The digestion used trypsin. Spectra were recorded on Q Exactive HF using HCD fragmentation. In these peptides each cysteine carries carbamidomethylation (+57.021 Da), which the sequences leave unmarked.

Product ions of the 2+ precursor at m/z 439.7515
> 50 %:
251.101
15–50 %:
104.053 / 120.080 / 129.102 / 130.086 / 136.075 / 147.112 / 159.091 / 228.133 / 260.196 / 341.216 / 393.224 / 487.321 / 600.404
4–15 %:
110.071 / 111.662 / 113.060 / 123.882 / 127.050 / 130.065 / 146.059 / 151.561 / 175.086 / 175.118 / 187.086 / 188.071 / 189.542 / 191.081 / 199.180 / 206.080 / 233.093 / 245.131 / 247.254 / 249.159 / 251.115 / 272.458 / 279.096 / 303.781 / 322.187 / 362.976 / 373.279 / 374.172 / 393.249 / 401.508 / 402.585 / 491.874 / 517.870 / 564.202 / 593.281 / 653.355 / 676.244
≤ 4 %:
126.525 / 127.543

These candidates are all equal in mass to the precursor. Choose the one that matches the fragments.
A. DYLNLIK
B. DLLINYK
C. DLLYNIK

A. Looking at matched b and y ions, we get 6 for A, 1 for B and 2 for C.

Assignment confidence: 95%
Peaks accounted for:
| m/z | ion |
|---|---|
| 129.102 | y1-H2O |
| 130.086 | y1-NH3 |
| 136.075 | imm Y |
| 147.112 | y1 |
| 228.133 | int. LN |
| 251.101 | a2 |
| 260.196 | y2 |
| 279.096 | b2 |
| 341.216 | int. LNL |
| 373.279 | y3 |
| 374.172 | b3-H2O |
| 487.321 | y4 |
| 600.404 | y5 |